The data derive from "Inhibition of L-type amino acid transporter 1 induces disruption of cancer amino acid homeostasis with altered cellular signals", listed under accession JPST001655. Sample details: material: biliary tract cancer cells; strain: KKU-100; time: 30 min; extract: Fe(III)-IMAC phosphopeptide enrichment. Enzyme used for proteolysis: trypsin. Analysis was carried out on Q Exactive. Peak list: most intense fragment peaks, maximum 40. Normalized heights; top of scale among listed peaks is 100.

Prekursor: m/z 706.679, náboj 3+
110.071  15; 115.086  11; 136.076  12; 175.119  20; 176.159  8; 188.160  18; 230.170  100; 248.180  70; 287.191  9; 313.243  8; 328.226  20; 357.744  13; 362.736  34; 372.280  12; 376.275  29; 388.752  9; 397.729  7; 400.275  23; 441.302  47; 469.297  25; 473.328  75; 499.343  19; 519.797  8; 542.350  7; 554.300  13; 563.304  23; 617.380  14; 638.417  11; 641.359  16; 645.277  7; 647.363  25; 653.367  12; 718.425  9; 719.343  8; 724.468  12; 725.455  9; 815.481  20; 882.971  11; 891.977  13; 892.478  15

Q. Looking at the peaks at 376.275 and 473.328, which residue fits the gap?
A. The interval measures 97.053 and matches proline (P), residue mass 97.053.

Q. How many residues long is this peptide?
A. Number of residues: 15.

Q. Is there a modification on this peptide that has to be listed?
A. The answer is yes: a TMT 6/10/11-plex tag on the N-terminus, phosphorylation on S5, carbamidomethylation on C7, phosphorylation on S9 and a TMT 6/10/11-plex tag on K15.

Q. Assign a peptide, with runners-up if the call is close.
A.
1. [TMT6plex]-GIVRS[Phospho]PC[Carbamidomethyl]GS[Phospho]PTGSPK[TMT6plex] (0.98)

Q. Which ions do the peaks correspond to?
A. 230.17: intact tag, 287.19: b1, 328.23: b4^2+, 362.74: b5-98^2+, 372.28: a2, 376.28: y1, 400.28: b2, 473.33: y2, 499.34: b3, 542.35: y3-18, 617.38: y4, 638.42: b4-17, 718.43: y5, 724.47: b5-98, 815.48: y6

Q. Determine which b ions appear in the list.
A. b1, b2, b3 and b4.

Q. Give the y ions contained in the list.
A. y1, y2, y4, y5 and y6.

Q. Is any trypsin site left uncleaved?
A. 1, namely after R4.

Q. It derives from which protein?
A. E3 ubiquitin-protein ligase CBL-B (CBLB, Q13191), residues 517 to 531.